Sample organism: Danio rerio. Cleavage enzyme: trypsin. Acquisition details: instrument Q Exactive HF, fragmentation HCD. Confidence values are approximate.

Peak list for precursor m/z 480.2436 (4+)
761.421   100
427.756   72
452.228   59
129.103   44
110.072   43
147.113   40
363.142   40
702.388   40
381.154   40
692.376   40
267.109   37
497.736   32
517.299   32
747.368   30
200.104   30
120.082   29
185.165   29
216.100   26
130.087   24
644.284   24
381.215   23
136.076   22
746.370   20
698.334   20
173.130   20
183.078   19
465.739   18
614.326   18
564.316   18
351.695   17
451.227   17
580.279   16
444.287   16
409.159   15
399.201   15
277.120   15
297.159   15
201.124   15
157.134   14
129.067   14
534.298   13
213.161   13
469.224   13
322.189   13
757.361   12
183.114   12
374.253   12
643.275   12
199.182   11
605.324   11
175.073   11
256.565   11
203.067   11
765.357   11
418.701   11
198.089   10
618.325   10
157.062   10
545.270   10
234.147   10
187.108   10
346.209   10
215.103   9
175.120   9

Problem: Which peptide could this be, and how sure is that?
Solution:
#1 LM[+15.9949]HQTALLGTAM[+15.9949]EDARK (confidence 99%)

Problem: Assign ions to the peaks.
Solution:
mz,ion
129.103,y1-H2O
110.072,imm H
147.113,y1
497.736,y9++
130.087,y1-NH3
698.334,b6
465.739,y9-CH4SO++
469.224,y8++
374.253,y3
765.357,y6
418.701,y7++
618.325,y5
545.270,y10-H2O++

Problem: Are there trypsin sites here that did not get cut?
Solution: After R16; 1 in total.

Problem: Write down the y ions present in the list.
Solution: y1, y3, y5, y6, y7, y8 and y9.

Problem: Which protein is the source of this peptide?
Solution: thioredoxin-disulfide reductase (NADPH) (txnrd3, A0A8M1PCD1), residues 172 to 188.